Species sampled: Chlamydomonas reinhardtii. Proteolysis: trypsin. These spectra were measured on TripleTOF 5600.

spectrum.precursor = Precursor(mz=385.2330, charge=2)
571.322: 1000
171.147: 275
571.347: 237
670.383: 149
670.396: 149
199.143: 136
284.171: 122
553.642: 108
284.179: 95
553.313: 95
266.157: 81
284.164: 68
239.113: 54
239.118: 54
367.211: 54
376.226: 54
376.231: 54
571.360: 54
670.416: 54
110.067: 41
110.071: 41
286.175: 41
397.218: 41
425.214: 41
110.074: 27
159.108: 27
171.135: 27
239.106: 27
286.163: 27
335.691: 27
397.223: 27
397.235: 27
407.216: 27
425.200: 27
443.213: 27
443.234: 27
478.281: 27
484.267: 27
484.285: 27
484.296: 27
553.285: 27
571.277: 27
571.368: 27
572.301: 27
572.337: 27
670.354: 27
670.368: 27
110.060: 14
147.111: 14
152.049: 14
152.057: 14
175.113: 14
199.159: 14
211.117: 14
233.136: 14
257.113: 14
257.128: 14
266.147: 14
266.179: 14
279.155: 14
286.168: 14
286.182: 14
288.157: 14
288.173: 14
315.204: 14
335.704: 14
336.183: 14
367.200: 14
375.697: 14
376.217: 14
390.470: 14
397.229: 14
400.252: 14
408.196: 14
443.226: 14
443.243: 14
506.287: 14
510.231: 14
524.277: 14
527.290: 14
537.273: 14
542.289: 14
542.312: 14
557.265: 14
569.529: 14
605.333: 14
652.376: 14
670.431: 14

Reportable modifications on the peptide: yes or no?
No, none.

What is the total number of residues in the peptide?
A total of 7 residues.

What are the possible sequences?
VVSVTHK (probable)

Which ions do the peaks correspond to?
147.111 = y1+; 284.171 = y2+; 484.285 = y4+; 571.322 = y5+; 286.163 = y5++; 670.383 = y6+; 335.691 = y6++; 199.143 = b2+; 286.175 = b3+; 266.157 = y2-H2O+; 367.211 = y3-H2O+; 553.313 = y5-H2O+; 652.376 = y6-H2O+; 605.333 = b6-H2O+; 171.147 = a2+; 376.226 = p-H2O++; 211.117 = int TH-CO; 239.113 = int TH; 425.214 = int SVTH; 110.071 = imm(H)

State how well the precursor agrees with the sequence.
We calculate m/z 385.2320, so the error is +2.7 ppm.

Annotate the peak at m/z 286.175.
That peak, m/z 286.175, is b3+: the first 3 residues (VVS), charge 1+.